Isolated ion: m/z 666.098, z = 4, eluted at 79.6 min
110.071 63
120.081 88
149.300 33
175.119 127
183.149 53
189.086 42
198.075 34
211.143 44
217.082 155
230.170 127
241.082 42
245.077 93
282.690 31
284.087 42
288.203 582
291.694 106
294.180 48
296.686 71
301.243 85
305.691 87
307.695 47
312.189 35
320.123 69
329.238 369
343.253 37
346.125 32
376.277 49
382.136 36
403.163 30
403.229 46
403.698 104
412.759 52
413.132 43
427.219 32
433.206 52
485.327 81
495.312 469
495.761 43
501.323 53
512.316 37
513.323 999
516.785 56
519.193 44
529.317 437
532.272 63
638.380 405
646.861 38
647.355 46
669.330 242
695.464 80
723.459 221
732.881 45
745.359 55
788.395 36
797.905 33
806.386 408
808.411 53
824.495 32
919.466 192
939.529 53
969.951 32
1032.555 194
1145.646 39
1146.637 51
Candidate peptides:
1. [TMT6plex]-VPSPLTDEEGDFILIHHEDLR, probability 0.99
PTMs: a TMT 6/10/11-plex tag on the N-terminus
Elemental formula: C116[13C]4H186N29[15N]O38
Monoisotopic mass: 2660.3649 Da
Share of listed intensity explained: 74%
Bonds covered: 16 of 20
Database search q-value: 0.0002
Precursor neutral mass: 2660.363 Da
Order not fixed by the main ion series: P2-S3, P4-L5, G10-D11
Fragment ions:
513.323  b3
288.203  y2
495.312  b3-H2O
806.386  y6
329.238  b1
669.330  y5
723.459  b5
1032.555  y8
919.466  y7
217.082  int. TD
230.170  whole tag
175.119  y1
403.698  y6 2+
245.077  int. DE
120.081  immonium F
301.243  a1
485.327  a3
695.464  a5
320.123  int. GDF
110.071  immonium H
532.272  y4
516.785  y8 2+
183.149  int. PL-CO
939.529  b7
433.206  int. GDFI
294.180  int. PLT-H2O
403.229  y3
732.881  y12 2+
519.193  int. HHED
211.143  int. PL
189.086  int. TD-CO
1145.646  y9
646.861  y10 2+
382.136  int. HED
312.189  int. PLT
346.125  int. TDE
427.219  int. PLTD
824.495  b6
969.951  y16 2+

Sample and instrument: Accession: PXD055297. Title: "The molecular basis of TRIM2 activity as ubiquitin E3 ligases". The study's record names Homo sapiens and Mus musculus. Experimental condition: method: TMT isobaric labelling, high pH reversed-phase fractionation, nanoLC-MS/MS DDA; fraction: fraction 10. enzyme=trypsin. Fragmentation mode: HCD.